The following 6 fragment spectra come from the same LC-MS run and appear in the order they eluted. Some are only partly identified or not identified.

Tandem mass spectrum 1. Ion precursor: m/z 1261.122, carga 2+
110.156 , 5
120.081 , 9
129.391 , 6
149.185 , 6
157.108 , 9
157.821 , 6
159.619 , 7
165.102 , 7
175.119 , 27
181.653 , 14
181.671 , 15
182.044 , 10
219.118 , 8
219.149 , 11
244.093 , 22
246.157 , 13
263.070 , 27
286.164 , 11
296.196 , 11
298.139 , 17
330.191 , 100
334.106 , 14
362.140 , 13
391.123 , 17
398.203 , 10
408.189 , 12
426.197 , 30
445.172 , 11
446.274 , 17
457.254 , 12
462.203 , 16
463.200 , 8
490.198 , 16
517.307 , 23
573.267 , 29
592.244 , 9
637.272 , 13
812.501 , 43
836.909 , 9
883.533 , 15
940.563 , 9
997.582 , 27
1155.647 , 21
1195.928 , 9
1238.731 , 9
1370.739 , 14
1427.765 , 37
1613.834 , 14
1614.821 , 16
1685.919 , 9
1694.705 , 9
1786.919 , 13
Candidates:
  GADM[Oxidation]VFVTAGEGGGTGTGGAPVVASIAR (99%)
Backbone bonds with an ion: 16 of 27 | Source protein: Cell division protein FtsZ (ftsZ, P9WN95) | Neutral mass: 2520.229 Da
Matched peaks: {"812.50": "y(8)", "1427.77": "y(17)", "426.20": "b(5)-CH4SO", "573.27": "b(6)-CH4SO", "997.58": "y(11)", "175.12": "y(1)", "517.31": "y(5)", "244.09": "b(3)", "1155.65": "y(13)", "446.27": "y(4)", "391.12": "b(4)", "490.20": "b(5)", "462.20": "a(5)", "883.53": "y(9)", "1370.74": "y(16)", "1613.83": "y(19)", "334.11": "internal ADM[Oxidation]", "362.14": "internal DM[Oxidation]V", "246.16": "y(2)", "637.27": "b(6)", "296.20": "internal PVV", "157.11": "y(1)-H2O", "120.08": "immonium F", "940.56": "y(10)"}

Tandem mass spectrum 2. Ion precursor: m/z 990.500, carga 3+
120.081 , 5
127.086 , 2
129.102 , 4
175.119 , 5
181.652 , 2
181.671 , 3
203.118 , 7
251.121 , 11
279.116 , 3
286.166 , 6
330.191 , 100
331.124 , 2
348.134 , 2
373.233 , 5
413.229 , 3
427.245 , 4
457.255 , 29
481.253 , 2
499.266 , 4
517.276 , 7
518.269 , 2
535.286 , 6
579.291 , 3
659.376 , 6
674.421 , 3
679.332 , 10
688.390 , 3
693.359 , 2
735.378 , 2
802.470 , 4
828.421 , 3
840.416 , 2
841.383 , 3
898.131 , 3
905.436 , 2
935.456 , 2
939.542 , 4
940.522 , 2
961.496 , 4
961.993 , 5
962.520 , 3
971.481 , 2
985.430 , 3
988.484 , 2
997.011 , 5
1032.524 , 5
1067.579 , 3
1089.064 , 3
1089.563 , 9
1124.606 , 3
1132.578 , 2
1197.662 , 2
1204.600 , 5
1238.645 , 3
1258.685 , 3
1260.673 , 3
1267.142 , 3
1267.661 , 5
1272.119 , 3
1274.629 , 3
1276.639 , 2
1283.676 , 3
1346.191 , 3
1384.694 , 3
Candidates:
  FMSAGDLAIAAHDALTTSEQHQATTILR (99%)
Backbone bonds with an ion: 15 of 27 | Source protein: Serine/threonine-protein kinase PknD (pknD, P9WI79) | Neutral mass: 2968.478 Da
Matched peaks: {"251.12": "a(2)", "1032.52": "y(19)++", "120.08": "immonium F", "175.12": "y(1)", "961.99": "y(17)++ M+1", "997.01": "y(18)++", "939.54": "y(8)", "802.47": "y(7)", "961.50": "y(17)++", "674.42": "y(6)", "1267.14": "y(24)++", "279.12": "b(2)", "1384.69": "y(12)", "1346.19": "y(26)++", "1067.58": "y(9)", "1124.61": "y(21)++", "1238.65": "y(23)++", "1283.68": "y(11)", "1089.06": "y(20)++", "348.13": "b(3)-H2O", "988.48": "y(18)-NH3++", "331.12": "internal SAGD"}

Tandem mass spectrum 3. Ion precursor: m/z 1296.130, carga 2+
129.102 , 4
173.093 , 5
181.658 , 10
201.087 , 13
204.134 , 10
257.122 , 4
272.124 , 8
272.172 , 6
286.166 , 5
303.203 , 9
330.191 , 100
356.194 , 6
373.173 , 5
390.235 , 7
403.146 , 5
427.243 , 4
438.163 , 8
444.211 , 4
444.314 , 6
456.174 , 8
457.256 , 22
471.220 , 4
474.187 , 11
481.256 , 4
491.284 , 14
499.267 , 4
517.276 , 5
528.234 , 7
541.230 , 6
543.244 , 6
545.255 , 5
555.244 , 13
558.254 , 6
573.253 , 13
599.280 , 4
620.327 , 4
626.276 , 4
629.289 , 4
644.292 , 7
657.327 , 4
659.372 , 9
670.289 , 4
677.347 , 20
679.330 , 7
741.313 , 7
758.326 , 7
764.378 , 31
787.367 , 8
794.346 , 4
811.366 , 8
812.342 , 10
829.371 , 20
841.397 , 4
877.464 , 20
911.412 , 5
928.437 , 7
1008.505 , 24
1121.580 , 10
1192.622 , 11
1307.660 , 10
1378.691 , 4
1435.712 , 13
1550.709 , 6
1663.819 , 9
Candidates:
  AEASDVANAVLDGADALMLSGETSVGK (99%)
Backbone bonds with an ion: 22 of 26 | Source protein: Pyruvate kinase (pyk, P9WKE5) | Neutral mass: 2590.245 Da
Matched peaks: {"764.38": "y(8)", "1008.51": "y(10)", "677.35": "y(7)", "829.37": "b(9)", "877.46": "y(9)", "491.28": "y(5)", "555.24": "b(6)-H2O", "573.25": "b(6)", "201.09": "b(2)", "1435.71": "y(15)", "474.19": "b(5)", "1192.62": "y(12)", "812.34": "b(9)-NH3", "204.13": "y(2)", "1307.66": "y(13)", "1121.58": "y(11)", "303.20": "y(3)", "1663.82": "y(17)", "272.12": "b(3)", "811.37": "b(9)-H2O", "456.17": "b(5)-H2O", "644.29": "b(7)", "741.31": "b(8)-NH3", "928.44": "b(10)", "390.24": "y(4)", "758.33": "b(8)", "356.19": "internal VANA", "911.41": "b(10)-NH3", "545.26": "a(6)", "373.17": "internal ASDV", "173.09": "a(2)", "403.15": "internal EASD", "626.28": "b(7)-H2O", "620.33": "y(6)", "1378.69": "y(14)", "129.10": "y(1)-H2O"}

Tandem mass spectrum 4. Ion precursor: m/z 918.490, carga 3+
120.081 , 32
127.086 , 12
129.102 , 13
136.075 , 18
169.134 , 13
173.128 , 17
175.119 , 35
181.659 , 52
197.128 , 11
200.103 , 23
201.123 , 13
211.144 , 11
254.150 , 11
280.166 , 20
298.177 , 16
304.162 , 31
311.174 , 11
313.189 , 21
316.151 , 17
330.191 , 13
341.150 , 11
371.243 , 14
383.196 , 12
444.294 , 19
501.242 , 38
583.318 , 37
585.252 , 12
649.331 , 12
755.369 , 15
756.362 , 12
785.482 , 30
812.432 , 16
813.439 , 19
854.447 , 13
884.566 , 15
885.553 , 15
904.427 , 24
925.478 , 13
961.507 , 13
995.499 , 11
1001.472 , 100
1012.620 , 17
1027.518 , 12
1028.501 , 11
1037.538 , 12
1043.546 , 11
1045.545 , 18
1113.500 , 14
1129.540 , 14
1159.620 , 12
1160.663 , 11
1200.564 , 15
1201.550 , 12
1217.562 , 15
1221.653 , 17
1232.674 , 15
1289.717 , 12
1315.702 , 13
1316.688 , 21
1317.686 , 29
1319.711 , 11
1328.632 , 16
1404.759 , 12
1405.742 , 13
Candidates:
  QALPPGSGGPVFGALDGGYQVLLDGLVR (90%)
Backbone bonds with an ion: 11 of 27 | Source protein: Coproporphyrinogen III oxidase (cgoX, P9WMP1) | Neutral mass: 2752.448 Da
Matched peaks: {"175.12": "y(1)", "120.08": "immonium F", "785.48": "y(7)", "200.10": "b(2)", "313.19": "b(3)", "280.17": "y(5)++", "444.29": "y(4)", "136.08": "immonium Y", "1012.62": "y(9)", "884.57": "y(8)", "961.51": "b(11)", "1404.76": "y(13)", "1289.72": "y(12)", "254.15": "internal GPV", "1043.55": "y(21)-NH3++", "311.17": "internal GGPV"}
Probable co-eluting peptide: AVLDYPLGDSDAVVPVTVMANVLGAAQPPAMSVDER/4 at m/z 917.72, with y(2) 304.16, y(8) 904.43, y(9) 1001.47, y(10) 1129.54, y(11) 1200.56, y(13) 1328.63

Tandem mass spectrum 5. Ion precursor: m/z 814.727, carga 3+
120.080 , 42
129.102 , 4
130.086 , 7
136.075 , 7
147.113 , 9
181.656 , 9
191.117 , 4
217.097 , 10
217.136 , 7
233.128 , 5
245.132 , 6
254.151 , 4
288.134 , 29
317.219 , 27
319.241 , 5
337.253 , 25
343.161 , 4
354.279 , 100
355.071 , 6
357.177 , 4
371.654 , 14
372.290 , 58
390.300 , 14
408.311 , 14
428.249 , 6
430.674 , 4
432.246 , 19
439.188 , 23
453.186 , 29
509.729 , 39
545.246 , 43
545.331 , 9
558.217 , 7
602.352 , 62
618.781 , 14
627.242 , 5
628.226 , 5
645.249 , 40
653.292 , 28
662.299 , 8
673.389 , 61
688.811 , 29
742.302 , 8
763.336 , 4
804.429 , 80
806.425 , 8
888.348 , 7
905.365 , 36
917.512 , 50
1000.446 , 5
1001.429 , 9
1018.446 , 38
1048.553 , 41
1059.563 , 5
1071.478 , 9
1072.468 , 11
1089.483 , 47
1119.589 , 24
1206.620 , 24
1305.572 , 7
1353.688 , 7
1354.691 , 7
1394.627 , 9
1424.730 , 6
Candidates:
  SPDSSGNPYLAFSAMLMAGLDGIK (65%)
  PSDSSGNPYLAFSAMLMAGLDGIK (35%)
These differ by one swap of neighbours.
Neutral mass: 2441.159 Da
Matched peaks for the first candidate: {"804.43": "y(8)", "602.35": "y(6)", "673.39": "y(7)", "917.51": "y(9)", "1089.48": "b(11)", "120.08": "immonium F", "1048.55": "y(10)", "645.25": "b(7)", "1018.45": "b(10)", "905.37": "b(9)", "317.22": "y(3)", "1206.62": "y(12)", "1119.59": "y(11)", "432.25": "y(4)", "1072.47": "b(11)-NH3", "1071.48": "b(11)-H2O", "1394.63": "b(14)", "545.33": "y(5)", "147.11": "y(1)", "1001.43": "b(10)-NH3", "742.30": "b(8)", "1354.69": "y(13) M+1", "217.14": "internal ML-CO", "130.09": "y(1)-NH3", "136.08": "immonium Y", "888.35": "b(9)-NH3", "1305.57": "b(13)-H2O", "558.22": "internal PDSSGN", "1353.69": "y(13)", "245.13": "internal ML", "1424.73": "y(14)", "628.23": "b(7)-NH3", "627.24": "b(7)-H2O", "1000.45": "b(10)-H2O", "343.16": "internal GLDG", "129.10": "y(1)-H2O", "357.18": "internal AGLD"}

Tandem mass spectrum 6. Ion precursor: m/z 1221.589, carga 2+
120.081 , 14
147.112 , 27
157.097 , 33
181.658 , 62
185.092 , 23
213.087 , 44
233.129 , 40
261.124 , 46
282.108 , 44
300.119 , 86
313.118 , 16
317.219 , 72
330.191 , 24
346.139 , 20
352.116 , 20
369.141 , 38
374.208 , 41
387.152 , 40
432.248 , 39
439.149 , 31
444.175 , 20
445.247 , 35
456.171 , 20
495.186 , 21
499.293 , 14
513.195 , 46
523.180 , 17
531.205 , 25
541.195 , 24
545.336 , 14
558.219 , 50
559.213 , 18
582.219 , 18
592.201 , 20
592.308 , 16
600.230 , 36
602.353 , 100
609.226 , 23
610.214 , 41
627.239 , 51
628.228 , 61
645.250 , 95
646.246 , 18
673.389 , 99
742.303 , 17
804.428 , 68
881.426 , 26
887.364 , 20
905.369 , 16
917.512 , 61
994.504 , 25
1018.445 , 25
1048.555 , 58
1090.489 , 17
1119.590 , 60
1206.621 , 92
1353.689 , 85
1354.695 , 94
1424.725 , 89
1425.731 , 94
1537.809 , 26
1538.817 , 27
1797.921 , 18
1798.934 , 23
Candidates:
  SPDSSGNPYLAFSAMLMAGLDGIK (99%)
Backbone bonds with an ion: 20 of 23 | Source protein: Glutamine synthetase (glnA1, P9WN39) | Neutral mass: 2441.163 Da
Matched peaks: {"602.35": "y(6)", "673.39": "y(7)", "645.25": "b(7)", "1425.73": "y(14) M+1", "1354.70": "y(13) M+1", "1206.62": "y(12)", "1424.73": "y(14)", "300.12": "b(3)", "1353.69": "y(13)", "317.22": "y(3)", "804.43": "y(8)", "628.23": "b(7)-NH3", "917.51": "y(9)", "1119.59": "y(11)", "1048.56": "y(10)", "627.24": "b(7)-H2O", "558.22": "internal PDSSGN", "513.20": "b(6)-H2O", "261.12": "internal PY", "213.09": "internal PD", "282.11": "b(3)-H2O", "374.21": "internal PYL", "233.13": "internal PY-CO", "387.15": "b(4)", "432.25": "y(4)", "369.14": "b(4)-H2O", "445.25": "internal PYLA", "157.10": "a(2)", "147.11": "y(1)", "1538.82": "y(15) M+1", "1537.81": "y(15)", "531.21": "b(6)", "1018.45": "b(10)", "185.09": "b(2)", "1798.93": "y(17) M+1", "887.36": "b(9)-H2O", "456.17": "b(5)-H2O", "346.14": "internal SSGN", "444.18": "internal PDSSG", "1797.92": "y(17)", "742.30": "b(8)", "905.37": "b(9)", "545.34": "y(5)", "120.08": "immonium F"}

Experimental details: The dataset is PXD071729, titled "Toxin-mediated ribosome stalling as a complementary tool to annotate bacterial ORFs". Derived from Mycobacterium tuberculosis H37Rv. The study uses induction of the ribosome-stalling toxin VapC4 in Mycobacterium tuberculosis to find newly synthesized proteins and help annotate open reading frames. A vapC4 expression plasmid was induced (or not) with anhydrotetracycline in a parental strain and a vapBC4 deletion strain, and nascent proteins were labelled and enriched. Peptides were produced with trypsin as the protease. The experiment used Orbitrap Eclipse as its mass spectrometer.